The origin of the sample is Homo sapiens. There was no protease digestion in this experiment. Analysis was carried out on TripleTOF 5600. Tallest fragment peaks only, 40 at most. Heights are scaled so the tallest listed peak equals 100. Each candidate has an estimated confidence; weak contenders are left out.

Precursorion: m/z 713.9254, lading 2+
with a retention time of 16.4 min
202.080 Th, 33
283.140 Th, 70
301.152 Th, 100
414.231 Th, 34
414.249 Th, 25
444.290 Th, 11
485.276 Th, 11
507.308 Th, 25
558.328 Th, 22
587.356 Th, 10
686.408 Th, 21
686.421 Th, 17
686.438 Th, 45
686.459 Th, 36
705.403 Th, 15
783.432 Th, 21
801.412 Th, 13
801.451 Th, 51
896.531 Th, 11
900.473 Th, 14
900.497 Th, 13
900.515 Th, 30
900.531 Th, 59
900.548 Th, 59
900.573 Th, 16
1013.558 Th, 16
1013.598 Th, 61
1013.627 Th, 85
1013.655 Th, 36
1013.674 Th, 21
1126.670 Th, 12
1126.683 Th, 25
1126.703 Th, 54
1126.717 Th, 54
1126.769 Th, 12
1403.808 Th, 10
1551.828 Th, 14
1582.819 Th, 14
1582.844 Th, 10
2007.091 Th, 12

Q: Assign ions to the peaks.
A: y4 at 444.290 | y5 +N at 558.328 | y6 +K at 686.438 | y7 +D at 801.451 | y8 +V at 900.531 | y9 +I at 1013.598 | y9++ at 507.308 | y10 +I at 1126.703 | b2 +NS at 202.080 | b3 +V at 301.152 | b4 +I at 414.231 | y7-H2O at 783.432 | b3-H2O at 283.140 | prec-NH3++ at 705.403

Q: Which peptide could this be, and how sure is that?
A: NSVIIVDKNGRLV
Reliability: high, 99%

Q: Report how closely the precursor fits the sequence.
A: Expected m/z 713.9225; deviation +4.1 ppm.

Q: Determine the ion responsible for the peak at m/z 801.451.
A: The identity of the m/z 801.451 peak is y7: the last 7 residues (DKNGRLV), charge 1+.

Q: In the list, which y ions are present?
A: y4, y5, y6, y7, y8, y9 and y10.